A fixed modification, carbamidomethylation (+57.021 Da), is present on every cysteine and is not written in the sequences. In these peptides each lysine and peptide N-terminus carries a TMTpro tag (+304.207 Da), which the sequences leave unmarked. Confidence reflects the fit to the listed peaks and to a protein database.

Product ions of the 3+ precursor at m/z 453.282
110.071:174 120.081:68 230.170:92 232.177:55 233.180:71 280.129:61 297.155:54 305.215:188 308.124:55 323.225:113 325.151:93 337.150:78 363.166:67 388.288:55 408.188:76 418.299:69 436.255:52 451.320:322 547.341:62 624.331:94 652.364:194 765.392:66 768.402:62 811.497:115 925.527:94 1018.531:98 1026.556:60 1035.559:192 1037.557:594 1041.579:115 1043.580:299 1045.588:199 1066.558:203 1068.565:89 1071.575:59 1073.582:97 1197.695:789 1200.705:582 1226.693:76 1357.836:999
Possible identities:
1. LEFGVGK, 30%
Peaks accounted for:
m/z 1357.836: precursor
m/z 451.320: y1
m/z 305.215: cleaved tag
m/z 811.497: y5
m/z 418.299: b1
m/z 120.081: imm. F
m/z 547.341: b2

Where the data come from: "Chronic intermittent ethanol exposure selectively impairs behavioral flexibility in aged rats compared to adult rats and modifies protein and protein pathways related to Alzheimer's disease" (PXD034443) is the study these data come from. organism=Rattus norvegicus. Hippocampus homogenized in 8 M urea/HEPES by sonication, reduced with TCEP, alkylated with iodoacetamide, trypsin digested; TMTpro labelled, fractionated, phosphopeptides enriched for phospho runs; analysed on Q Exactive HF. Sample details: material: hippocampus; time: aged (70 weeks old at start); tmt mix: ethanol gavage and water gavage rats; fraction: 9. Digested with trypsin. Data were collected on Q Exactive HF.